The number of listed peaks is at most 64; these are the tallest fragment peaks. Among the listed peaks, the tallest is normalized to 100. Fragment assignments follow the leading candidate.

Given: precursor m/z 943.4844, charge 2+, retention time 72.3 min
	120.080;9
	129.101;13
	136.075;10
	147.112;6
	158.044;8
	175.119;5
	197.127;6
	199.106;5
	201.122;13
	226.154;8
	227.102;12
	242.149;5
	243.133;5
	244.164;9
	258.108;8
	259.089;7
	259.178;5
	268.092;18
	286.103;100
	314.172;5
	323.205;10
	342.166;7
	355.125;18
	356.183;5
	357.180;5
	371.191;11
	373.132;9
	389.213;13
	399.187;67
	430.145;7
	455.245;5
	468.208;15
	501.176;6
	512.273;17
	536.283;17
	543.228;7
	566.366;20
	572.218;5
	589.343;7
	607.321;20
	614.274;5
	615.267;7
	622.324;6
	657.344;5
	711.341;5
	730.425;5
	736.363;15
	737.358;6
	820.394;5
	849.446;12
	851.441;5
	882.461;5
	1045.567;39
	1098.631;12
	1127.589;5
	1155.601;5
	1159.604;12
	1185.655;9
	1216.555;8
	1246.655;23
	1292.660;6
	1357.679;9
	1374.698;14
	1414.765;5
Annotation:
120.080	imm. F
129.101	y1-H2O+
147.112	y1+
158.044	b1+
197.127	PV internal
201.122	y2-NH3+
242.149	QL internal
243.133	LE internal
258.108	a2+
268.092	b2-H2O+
286.103	b2+
314.172	LEA internal
371.191	a3+
389.213	y4+
399.187	b3+
512.273	b4+
536.283	y5+
607.321	y6+
622.324	b5-H2O+
736.363	y7+
849.446	y8+
1045.567	y10+
1159.604	y11+
1246.655	y12+
1357.679	y13-NH3+
1374.698	y13+
Candidate sequences:
1) [+27.9949]-EQLLQSNPVLEAFGNAK [highly likely, 90%]
Modified residues: formylation on the N-terminus | Error: -2.1 ppm | Bond coverage: 13 of 16 | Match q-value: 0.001 | Precursor neutral mass: 1884.954 Da

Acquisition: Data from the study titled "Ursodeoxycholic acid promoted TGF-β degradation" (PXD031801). Sample species: Mus musculus. The enzyme used for digestion was trypsin. Acquisition details: instrument Orbitrap Fusion Lumos, fragmentation HCD.